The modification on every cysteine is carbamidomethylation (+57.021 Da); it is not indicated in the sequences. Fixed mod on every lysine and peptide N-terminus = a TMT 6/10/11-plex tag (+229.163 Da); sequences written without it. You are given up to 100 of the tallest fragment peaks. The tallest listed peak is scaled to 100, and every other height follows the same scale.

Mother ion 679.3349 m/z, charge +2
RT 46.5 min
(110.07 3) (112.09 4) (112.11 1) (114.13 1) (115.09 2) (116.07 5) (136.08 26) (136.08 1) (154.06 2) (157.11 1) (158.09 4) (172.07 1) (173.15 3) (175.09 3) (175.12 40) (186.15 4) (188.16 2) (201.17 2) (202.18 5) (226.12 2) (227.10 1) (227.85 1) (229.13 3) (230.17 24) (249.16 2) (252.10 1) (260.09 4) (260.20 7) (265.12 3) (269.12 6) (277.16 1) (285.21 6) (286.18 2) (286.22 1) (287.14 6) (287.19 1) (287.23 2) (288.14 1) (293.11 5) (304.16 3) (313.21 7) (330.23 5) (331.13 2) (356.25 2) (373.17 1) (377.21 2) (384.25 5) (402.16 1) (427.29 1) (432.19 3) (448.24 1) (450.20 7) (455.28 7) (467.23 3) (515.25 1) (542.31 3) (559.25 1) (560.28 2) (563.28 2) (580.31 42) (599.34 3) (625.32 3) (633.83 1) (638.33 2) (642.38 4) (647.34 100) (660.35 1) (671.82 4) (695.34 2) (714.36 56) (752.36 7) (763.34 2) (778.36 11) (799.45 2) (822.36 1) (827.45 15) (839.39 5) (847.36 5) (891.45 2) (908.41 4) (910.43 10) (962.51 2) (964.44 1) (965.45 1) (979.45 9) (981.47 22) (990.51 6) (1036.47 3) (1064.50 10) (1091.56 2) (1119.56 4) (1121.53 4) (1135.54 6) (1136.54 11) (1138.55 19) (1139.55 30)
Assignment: M(+15.99)AASGDIYER (prob. 99%)
Chemical formula: C54[13C]4H93N14[15N]O20S; Error: +0.4 ppm; Cleavages seen: 9 of 9; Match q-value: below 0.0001; Source protein: DNA replication licensing factor Mcm5 (Mcm5, Q9VGW6); Protein positions: 322-331; Observed mass: 1356.655 Da
Fragment matches:
175.12 → y1 +R
304.16 → y2 +E
467.23 → y3 +Y
580.31 → y4 +I
695.34 → y5 +D
752.36 → y6 +G
839.39 → y7 +S
910.43 → y8 +A
981.47 → y9 +A
377.21 → b1 +M(+15.99)
448.24 → b2 +A
778.36 → b6
891.45 → b7 +I
157.11 → y1-18
158.09 → y1-17
287.14 → y2-17
450.20 → y3-17
563.28 → y4-17
822.36 → y7-17
964.44 → y9-17
384.25 → b2-64
455.28 → b3-64
542.31 → b4-64
599.34 → b5-64
714.36 → b6-64
827.45 → b7-64
990.51 → b8-64
1119.56 → b9-64
647.34 → precursor-64^2
260.09 → int(SGD)
331.13 → int(ASGD)
373.17 → int(SGDI)
112.09 → Imm-R-17
136.08 → Imm-Y
230.17 → cleaved tag

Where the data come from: The sample analysed here came from Drosophila melanogaster. Conditions of this sample: extract: iPOND streptavidin pull-down of EdU-labelled nascent chromatin; multiplexed conditions: EdU pulse and thymidine chase replicates. Digestion enzyme: trypsin. Fragment ions were generated by HCD.